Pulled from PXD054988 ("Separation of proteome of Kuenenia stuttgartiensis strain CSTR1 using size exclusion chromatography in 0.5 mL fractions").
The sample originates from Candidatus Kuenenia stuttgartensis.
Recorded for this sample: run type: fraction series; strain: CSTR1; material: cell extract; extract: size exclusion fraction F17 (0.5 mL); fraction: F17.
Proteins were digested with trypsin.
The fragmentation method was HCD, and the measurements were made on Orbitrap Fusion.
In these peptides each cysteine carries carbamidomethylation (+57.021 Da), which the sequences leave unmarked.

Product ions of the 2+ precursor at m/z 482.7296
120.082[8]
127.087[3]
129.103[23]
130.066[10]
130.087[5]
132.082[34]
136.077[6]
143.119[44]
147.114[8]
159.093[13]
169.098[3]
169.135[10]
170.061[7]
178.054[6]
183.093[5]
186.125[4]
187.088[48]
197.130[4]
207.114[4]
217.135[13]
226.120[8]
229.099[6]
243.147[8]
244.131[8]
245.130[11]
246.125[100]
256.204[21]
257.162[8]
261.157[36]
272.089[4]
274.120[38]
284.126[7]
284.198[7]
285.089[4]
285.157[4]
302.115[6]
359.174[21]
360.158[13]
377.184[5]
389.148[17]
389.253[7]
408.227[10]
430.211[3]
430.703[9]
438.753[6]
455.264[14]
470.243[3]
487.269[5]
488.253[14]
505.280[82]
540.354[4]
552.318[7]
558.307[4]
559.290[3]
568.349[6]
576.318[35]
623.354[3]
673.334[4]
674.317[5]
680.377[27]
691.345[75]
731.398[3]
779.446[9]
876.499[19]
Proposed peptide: SWDAPFNK (confidence 0.99)
Mods: none
Elemental formula: C45H61N11O13
Calculated monoisotopic mass: 963.4450 Da
Share of listed intensity explained: 60%
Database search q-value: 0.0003
Measured neutral mass: 963.445 Da
Peptide ends: one end was not made by the enzyme
Interpreted peaks:
120.082[8] <imm(F)>
127.087[3] <none>
129.103[23] <y(1)-H2O>
130.066[10] <none>
130.087[5] <y(1)-NH3>
132.082[34] <none>
136.077[6] <none>
143.119[44] <none>
147.114[8] <y(1)>
159.093[13] <imm(W)>
169.098[3] <internal AP>
169.135[10] <none>
170.061[7] <none>
178.054[6] <none>
183.093[5] <none>
186.125[4] <none>
187.088[48] <none>
197.130[4] <none>
207.114[4] <none>
217.135[13] <internal PF-CO>
226.120[8] <none>
229.099[6] <none>
243.147[8] <y(2)-H2O>
244.131[8] <y(2)-NH3>
245.130[11] <internal PF>
246.125[100] <a(2)>
256.204[21] <none>
257.162[8] <none>
261.157[36] <y(2)>
272.089[4] <none>
274.120[38] <b(2)>
284.126[7] <internal DAP>
284.198[7] <none>
285.089[4] <none>
285.157[4] <none>
302.115[6] <internal WD>
359.174[21] <internal PFN>
360.158[13] <none>
377.184[5] <none>
389.148[17] <b(3)>
389.253[7] <none>
408.227[10] <y(3)>
430.211[3] <y(7)-H2O++>
430.703[9] <y(7)-NH3++>
438.753[6] <none>
455.264[14] <none>
470.243[3] <none>
487.269[5] <y(4)-H2O>
488.253[14] <y(4)-NH3>
505.280[82] <y(4)>
540.354[4] <none>
552.318[7] <none>
558.307[4] <none>
559.290[3] <y(5)-NH3>
568.349[6] <none>
576.318[35] <y(5)>
623.354[3] <none>
673.334[4] <y(6)-H2O>
674.317[5] <y(6)-NH3>
680.377[27] <none>
691.345[75] <y(6)>
731.398[3] <none>
779.446[9] <none>
876.499[19] <none>